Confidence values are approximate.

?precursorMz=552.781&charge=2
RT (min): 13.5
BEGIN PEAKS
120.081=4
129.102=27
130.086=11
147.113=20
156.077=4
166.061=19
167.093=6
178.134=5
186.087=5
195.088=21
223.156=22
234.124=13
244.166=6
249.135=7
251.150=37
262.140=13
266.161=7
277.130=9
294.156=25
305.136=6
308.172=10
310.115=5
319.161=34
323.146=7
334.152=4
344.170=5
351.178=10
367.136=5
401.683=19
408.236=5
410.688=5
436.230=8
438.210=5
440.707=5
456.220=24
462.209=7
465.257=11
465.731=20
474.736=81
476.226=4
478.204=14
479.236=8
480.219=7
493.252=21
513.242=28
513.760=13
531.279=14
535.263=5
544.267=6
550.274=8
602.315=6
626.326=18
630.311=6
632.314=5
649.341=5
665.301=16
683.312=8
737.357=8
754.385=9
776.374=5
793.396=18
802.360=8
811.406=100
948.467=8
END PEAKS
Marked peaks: 147.113 = y1+ +K; 262.140 = y2+ +D; 319.161 = y3+ +G; 456.220 = y4+ +H; 513.242 = y5+ +G; 626.326 = y6+ +L; 754.385 = y7+ +Q; 811.406 = y8+ +G; 948.467 = y9+ +H; 474.736 = y9++; 294.156 = b2+ +(+43.01)-LH; 351.178 = b3+ +G; 479.236 = b4+ +Q; 649.341 = b6+ +LG; 130.086 = y1-NH3+; 438.210 = y4-H2O+; 737.357 = y7-NH3+; 793.396 = y8-H2O+; 465.731 = y9-H2O++; 462.209 = b4-NH3+; 632.314 = b6-NH3+; 129.102 = a1+; 266.161 = a2+; 544.267 = parent-NH3++; 167.093 = internal HG-CO; 186.087 = internal GQ; 195.088 = internal HG; 308.172 = internal LGH; 310.115 = internal HGD; 323.146 = internal HGQ; 367.136 = internal GHGD; 436.230 = internal HGQL
Candidate peptides:
1) (+43.01)-LHGQLGHGDK (secure, 99%)
PTMs: carbamylation on the N-terminus
Bonds covered: 9 of 9
Taxon: Homo sapiens
Measured neutral mass: 1103.547 Da
Residues the ladder does not order: none

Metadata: The sample originates from Homo sapiens. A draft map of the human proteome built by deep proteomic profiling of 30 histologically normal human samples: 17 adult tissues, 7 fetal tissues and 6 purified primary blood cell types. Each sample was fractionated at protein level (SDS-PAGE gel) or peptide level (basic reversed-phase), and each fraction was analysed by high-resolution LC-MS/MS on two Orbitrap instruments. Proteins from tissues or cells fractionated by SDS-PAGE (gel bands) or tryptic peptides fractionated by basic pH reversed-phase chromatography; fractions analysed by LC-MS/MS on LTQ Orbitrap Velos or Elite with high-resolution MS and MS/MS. Sample conditions: clinical group: histologically normal; time: adult; material: monocytes; extract: basic reversed-phase peptide fractionation; method: basic reversed-phase fractionation, LTQ Orbitrap Elite; fraction: 21. The digesting enzyme was trypsin. MS2 fragmentation method: HCD.